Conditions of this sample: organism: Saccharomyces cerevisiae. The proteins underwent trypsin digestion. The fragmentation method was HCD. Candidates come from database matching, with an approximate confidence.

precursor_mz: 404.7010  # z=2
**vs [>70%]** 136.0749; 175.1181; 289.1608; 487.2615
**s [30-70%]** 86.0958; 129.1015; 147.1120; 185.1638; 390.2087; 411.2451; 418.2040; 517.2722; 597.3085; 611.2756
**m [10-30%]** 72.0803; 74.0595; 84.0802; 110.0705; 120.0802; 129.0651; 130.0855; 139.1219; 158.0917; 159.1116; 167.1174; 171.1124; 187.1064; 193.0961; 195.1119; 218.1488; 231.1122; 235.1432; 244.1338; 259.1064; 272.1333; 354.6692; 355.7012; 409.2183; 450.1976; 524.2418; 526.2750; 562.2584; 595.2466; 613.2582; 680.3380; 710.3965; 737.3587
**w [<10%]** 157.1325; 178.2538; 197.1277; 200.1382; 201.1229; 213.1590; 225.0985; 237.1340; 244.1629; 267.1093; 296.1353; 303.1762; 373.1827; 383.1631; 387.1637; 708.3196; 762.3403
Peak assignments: [(175.1181, "y1+"), (289.1608, "y2+"), (418.2040, "y3+"), (517.2722, "y4+"), (680.3380, "y5+"), (737.3587, "y6+"), (129.0651, "b2+"), (158.0917, "y1-NH3+"), (272.1333, "y2-NH3+"), (373.1827, "b4-H2O+"), (72.0803, "imm(V)"), (136.0749, "imm(Y)")]
Possible sequences:
1) AGYVENR	secure
Theoretical neutral mass: 807.3875 Da
Error: -0.1 ppm
Matched intensity: 32%
Bond coverage: 6 of 6
Probably co-isolated: ASHSETLPSQR, charge 3, m/z 404.87; its peaks: b3+ 296.1353, y2+ 303.1762, y3+ 390.2087, y4+ 487.2615, b6+ 613.2582